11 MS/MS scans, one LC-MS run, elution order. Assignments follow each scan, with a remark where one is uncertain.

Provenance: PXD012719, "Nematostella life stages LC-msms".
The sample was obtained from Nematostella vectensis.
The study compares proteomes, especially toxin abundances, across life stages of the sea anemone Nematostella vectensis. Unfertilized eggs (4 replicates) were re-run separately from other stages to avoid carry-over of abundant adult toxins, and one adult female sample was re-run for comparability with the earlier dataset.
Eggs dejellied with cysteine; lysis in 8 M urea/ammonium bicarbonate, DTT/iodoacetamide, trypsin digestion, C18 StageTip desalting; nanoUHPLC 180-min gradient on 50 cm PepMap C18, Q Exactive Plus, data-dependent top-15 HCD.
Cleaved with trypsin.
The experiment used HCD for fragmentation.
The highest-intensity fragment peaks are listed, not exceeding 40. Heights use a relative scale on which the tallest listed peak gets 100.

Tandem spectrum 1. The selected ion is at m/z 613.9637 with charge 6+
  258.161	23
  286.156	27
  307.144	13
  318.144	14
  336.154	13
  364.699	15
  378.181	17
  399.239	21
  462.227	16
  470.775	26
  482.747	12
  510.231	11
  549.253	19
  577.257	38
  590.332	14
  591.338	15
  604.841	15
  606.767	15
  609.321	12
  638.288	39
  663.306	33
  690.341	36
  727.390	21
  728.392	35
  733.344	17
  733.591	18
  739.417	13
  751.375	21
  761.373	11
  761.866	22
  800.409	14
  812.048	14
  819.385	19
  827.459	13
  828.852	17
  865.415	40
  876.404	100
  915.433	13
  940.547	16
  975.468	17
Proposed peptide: SFTAQVIVM[Oxidation]NHPGEIHAGYSPVLDC[Carbamidomethyl]HTAHIAC[Carbamidomethyl]K isolated at M+2
How sure: moderate, 70%
Not ruled out: SFTAQVIVM[Oxidation]N[Deamidated]HPGEIHAGYSPVLDC[Carbamidomethyl]HTAHIAC[Carbamidomethyl]K isolated at M+1 (very low, 10%); SFTAQVIVMNHP[Oxidation]GEIHAGYSPVLDC[Carbamidomethyl]HTAHIAC[Carbamidomethyl]K isolated at M+2 (very low, 5%)
Observed mass: 3677.739 Da (M+2 peak)
Labelled peaks (first sequence): 307.144 (y2+), 378.181 (y3+), 800.409 (y7+), 549.253 (y9++), 606.767 (y10++), 663.306 (y11++), 761.373 (y13++), 336.154 (b3+), 690.341 (b19+++), 318.144 (b3-H2O+)

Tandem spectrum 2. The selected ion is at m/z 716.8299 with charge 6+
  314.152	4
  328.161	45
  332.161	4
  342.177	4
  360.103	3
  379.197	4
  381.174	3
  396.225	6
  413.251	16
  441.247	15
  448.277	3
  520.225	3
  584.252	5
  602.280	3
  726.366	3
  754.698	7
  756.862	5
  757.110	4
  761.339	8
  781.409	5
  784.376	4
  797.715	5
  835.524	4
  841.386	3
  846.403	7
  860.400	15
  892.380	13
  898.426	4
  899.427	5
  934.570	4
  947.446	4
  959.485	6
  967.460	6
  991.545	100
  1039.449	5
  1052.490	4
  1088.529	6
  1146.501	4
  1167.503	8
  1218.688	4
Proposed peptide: FRC[Carbamidomethyl]PEAMFQPSFLGMESAGIHETTYNSIM[Oxidation]K[Acetyl]C[Carbamidomethyl]DVDIR
How sure: very low, 20%
Not ruled out: FRC[Carbamidomethyl]PEAMFQPSFLGM[Oxidation]ESAGIHETTYNSIMK[Acetyl]C[Carbamidomethyl]DVDIR (very low, 15%)
The fragments leave the site open.
Observed mass: 4294.936 Da
Labelled peaks (first sequence): 947.446 (y7+), 761.339 (b6+), 381.174 (b6++), 892.380 (b7+), 1039.449 (b8+), 520.225 (b8++), 1167.503 (b9+), 584.252 (b9++)

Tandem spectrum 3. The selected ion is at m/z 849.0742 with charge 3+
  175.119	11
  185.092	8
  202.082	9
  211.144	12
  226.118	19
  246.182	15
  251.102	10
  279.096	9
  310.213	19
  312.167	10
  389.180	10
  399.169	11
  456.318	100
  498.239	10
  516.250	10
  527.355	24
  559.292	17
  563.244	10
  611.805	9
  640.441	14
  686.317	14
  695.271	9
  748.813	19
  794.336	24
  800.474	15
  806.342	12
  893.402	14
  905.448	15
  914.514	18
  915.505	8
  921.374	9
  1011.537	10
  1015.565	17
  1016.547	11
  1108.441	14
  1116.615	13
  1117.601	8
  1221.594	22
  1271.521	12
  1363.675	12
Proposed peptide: YDPSM[Oxidation]TVVSNASC[Carbamidomethyl]TTNC[Carbamidomethyl]LAPLVK isolated at M+1
How sure: high, 85%
Calculated monoisotopic mass: 2543.1706 Da; Cleavages seen: 10 of 22; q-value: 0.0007; Observed mass: 2544.201 Da (M+1 peak)
Labelled peaks: 246.182 (y2+), 456.318 (y4+), 527.355 (y5+), 640.441 (y6+), 800.474 (y7+), 914.514 (y8+), 1015.565 (y9+), 1116.615 (y10+), 1363.675 (y12+), 279.096 (b2+), 251.102 (a2+), 310.213 (internal PLV)

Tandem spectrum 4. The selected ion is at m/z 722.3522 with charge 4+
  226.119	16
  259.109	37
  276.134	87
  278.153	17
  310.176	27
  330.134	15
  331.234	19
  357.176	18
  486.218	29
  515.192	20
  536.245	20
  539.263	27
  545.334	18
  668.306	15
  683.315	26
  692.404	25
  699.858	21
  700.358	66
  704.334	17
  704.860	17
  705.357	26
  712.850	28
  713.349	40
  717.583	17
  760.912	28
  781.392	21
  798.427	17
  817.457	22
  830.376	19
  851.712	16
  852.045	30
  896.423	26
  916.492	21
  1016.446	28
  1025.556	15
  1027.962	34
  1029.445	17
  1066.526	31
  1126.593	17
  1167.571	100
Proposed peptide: TRYDFFADC[Carbamidomethyl]EGLHGASLNHFVDALK isolated at M+3
How sure: high, 85%
Calculated monoisotopic mass: 2882.3446 Da; Cleavages seen: 9 of 24; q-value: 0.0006; Observed mass: 2885.380 Da (M+3 peak)
Labelled peaks: 331.234 (y3+), 545.334 (y5+), 692.404 (y6+), 704.860 (y13++), 536.245 (b4+), 683.315 (b5+), 830.376 (b6+), 1016.446 (b8+), 1027.962 (b18++), 851.712 (b22+++), 1126.593 (y10-NH3+), 705.357 (y13++ isotope), 852.045 (b22+++ isotope)

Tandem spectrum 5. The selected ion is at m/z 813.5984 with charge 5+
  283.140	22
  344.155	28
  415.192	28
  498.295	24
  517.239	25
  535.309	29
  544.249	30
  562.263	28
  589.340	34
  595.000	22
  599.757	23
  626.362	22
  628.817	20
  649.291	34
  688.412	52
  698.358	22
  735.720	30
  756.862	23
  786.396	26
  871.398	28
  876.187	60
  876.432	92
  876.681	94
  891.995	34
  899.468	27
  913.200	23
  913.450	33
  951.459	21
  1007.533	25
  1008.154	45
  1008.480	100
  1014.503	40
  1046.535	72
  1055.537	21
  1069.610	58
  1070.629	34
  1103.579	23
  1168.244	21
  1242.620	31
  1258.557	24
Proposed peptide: TGGQAFPQC[Carbamidomethyl]VFDHWQVLPGDVHDLASMPGQVVANTRK isolated at M+1
How sure: low, 50%
Observed mass: 4062.956 Da (M+1 peak)
Labelled peaks: 589.340 (y5+), 688.412 (y6+), 1069.610 (y10+), 535.309 (y10++), 1046.535 (y20++), 735.720 (y21+++), 344.155 (b4+), 415.192 (b5+), 562.263 (b6+), 544.249 (b6-H2O+), 283.140 (internal PGQ)

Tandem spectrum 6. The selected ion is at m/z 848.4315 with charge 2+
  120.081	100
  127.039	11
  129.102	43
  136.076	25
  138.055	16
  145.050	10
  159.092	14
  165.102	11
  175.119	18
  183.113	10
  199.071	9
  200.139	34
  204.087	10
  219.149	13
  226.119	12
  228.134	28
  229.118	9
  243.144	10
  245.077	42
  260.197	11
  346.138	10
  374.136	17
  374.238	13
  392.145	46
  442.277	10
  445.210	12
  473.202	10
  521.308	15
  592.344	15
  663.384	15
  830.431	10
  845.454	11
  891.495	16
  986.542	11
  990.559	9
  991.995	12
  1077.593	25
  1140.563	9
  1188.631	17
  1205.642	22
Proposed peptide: EDFVQSVDIAAFNKI
How sure: very high, 99%
Calculated monoisotopic mass: 1694.8516 Da; Precursor error: -1.8 ppm; Cleavages seen: 11 of 14; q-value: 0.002; Observed mass: 1694.848 Da; Peptide ends: one end was not made by the enzyme
Labelled peaks: 260.197 (y2+), 374.238 (y3+), 521.308 (y4+), 592.344 (y5+), 663.384 (y6+), 891.495 (y8+), 990.559 (y9+), 1077.593 (y10+), 1205.642 (y11+), 245.077 (b2+), 392.145 (b3+), 1188.631 (y11-NH3+), 374.136 (b3-H2O+), 473.202 (b4-H2O+), 200.139 (internal VQ-CO), 228.134 (internal VQ), 229.118 (internal DI), 243.144 (internal NK), 120.081 (immonium F)

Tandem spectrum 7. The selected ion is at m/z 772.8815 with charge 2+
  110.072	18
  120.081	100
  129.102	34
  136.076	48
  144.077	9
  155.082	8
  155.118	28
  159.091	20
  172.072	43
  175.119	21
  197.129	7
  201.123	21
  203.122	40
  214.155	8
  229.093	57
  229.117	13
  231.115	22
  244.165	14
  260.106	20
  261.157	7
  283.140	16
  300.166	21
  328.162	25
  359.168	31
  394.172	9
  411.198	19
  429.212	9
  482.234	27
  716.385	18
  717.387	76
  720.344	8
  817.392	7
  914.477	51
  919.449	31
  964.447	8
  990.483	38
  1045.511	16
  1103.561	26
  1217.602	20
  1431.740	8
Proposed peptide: [Carbamyl]-QGVTAMPTFQFFK
How sure: high, 90%
Calculated monoisotopic mass: 1543.7493 Da; Precursor error: -0.6 ppm; Cleavages seen: 6 of 12; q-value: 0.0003; Observed mass: 1543.748 Da
Labelled peaks: 914.477 (y7+), 1045.511 (y8+), 1217.602 (y10+), 172.072 (b1+), 229.093 (b2+), 328.162 (b3+), 429.212 (b4+), 129.102 (y1-H2O+), 411.198 (b4-H2O+), 482.234 (b5-H2O+), 144.077 (a1+), 300.166 (a3+), 201.123 (internal VT), 120.081 (immonium F)

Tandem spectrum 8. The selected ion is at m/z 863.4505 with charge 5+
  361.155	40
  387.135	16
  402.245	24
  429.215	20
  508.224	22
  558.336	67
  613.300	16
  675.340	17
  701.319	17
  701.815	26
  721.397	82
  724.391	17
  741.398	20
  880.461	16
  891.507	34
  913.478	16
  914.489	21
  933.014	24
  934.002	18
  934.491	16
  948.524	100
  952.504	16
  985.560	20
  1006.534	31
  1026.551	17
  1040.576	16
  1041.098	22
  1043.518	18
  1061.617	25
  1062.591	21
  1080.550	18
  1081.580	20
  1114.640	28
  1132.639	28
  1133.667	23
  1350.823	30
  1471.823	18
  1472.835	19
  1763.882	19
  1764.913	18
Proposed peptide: VLYAC[Carbamidomethyl]M[Oxidation]LTAKPC[Carbamidomethyl]LLEPVYSVEIQC[Carbamidomethyl]PEIAVGGIYGVLNR isolated at M+1
How sure: low, 50%
Observed mass: 4312.216 Da (M+1 peak)
Labelled peaks: 402.245 (y3+), 558.336 (y5+), 721.397 (y6+), 891.507 (y8+), 948.524 (y9+), 387.135 (internal C[Carbamidomethyl]PE), 508.224 (internal LYAC[Carbamidomethyl]), 613.300 (internal PC[Carbamidomethyl]LLE)

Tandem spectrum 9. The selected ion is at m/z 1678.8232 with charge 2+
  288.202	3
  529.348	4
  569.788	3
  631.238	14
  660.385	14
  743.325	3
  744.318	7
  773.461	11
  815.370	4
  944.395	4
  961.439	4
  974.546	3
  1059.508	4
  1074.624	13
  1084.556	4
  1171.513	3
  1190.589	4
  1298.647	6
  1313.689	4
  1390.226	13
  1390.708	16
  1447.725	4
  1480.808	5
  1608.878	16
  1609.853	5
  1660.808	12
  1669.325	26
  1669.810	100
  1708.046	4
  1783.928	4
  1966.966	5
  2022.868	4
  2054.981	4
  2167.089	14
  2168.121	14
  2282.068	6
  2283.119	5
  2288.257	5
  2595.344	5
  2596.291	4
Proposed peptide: KAFDDAIAELDSLN[Deamidated]EDQYKDSTLIMQLLR
How sure: low, 45%
Not ruled out: KAFDDAIAELDSLNEDQ[Deamidated]YKDSTLIMQLLR (very low, 25%)
The fragments leave the site open.
Observed mass: 3355.632 Da
Labelled peaks (first sequence): 288.202 (y2+), 529.348 (y4+), 660.385 (y5+), 773.461 (y6+), 1074.624 (y9+), 1480.808 (y12+), 1608.878 (y13+), 2168.121 (y18+), 1084.556 (y18++), 2283.119 (y19+), 2596.291 (y22+), 1298.647 (y22++), 1390.708 (y24++), 2022.868 (b18-NH3+), 1669.810 (p-H2O++)

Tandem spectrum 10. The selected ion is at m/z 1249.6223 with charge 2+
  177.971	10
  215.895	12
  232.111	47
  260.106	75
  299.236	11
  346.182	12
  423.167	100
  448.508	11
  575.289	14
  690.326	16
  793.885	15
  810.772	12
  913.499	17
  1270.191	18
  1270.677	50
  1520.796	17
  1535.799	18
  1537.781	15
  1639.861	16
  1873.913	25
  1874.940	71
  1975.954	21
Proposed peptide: C[Carbamidomethyl]VYVTPIQALAEQVYADWQNK isolated at M+2
How sure: moderate, 80%
Observed mass: 2497.230 Da (M+2 peak)
Labelled peaks: 575.289 (y4+), 690.326 (y5+), 1873.913 (y16+), 260.106 (b2+), 423.167 (b3+), 232.111 (a2+)

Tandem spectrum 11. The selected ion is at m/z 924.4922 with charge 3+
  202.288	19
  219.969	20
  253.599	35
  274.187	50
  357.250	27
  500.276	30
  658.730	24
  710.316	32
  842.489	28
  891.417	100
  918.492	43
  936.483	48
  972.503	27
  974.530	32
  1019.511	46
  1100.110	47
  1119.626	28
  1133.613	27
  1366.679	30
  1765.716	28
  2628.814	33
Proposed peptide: DNTIEHLLPLFLTMLKDEFPEVR isolated at M+1
How sure: high, 90%
Calculated monoisotopic mass: 2769.4411 Da; Cleavages seen: 7 of 22; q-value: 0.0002; Observed mass: 2770.455 Da (M+1 peak)
Labelled peaks: 274.187 (y2+), 500.276 (y4+), 891.417 (y7+), 1019.511 (y8+), 974.530 (y16++), 710.316 (b6+), 936.483 (b8+), 918.492 (p-NH3+++)